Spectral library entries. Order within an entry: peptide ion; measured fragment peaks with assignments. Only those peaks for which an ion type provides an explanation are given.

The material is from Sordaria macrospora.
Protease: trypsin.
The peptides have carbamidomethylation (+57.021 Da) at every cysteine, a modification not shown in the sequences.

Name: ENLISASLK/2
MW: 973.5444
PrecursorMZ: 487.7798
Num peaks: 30
84.045 113 imm. E-18
84.081 33 imm. K-17
86.097 799 imm. L/I
102.055 81 a1
129.102 70 y1-18
130.086 36 y1-17
147.113 113 y1
159.076 22 int(SA)
199.180 73 int(LI-28)
201.123 31 y4-17^2
216.098 31 a2
226.082 226 b2-18
227.065 37 b2-17
227.175 13 int(LI)
228.097 60 int(SAS-18)
242.185 11 y2-18
244.093 264 b2
246.108 102 int(SAS)
260.197 95 y2
329.218 12 y3-18
339.166 215 b3-18
347.228 168 y3
357.177 44 b3
359.192 42 int(ISAS)
418.265 112 y4
452.251 17 b4-18
505.298 999 y5
600.371 29 y6-18
618.382 427 y6
731.464 145 y7
Probability: 0.99

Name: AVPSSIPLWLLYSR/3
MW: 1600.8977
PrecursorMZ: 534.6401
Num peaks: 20
136.076 254 imm. Y
143.118 450 a2
157.097 39 int(PS-28)
159.092 938 imm. W
171.113 220 b2
175.118 167 y1
183.149 64 int(IP-28)
185.092 51 int(PS)
211.144 74 int(IP)
245.123 47 y2-17
254.114 200 int(PSS-18)
262.151 52 y2
272.123 98 int(PSS)
385.207 115 int(PSSI)
397.222 73 int(PLW)
425.213 566 y3
538.296 999 y4
651.381 629 y5
837.451 275 y6
1047.595 473 y8
Probability: 0.99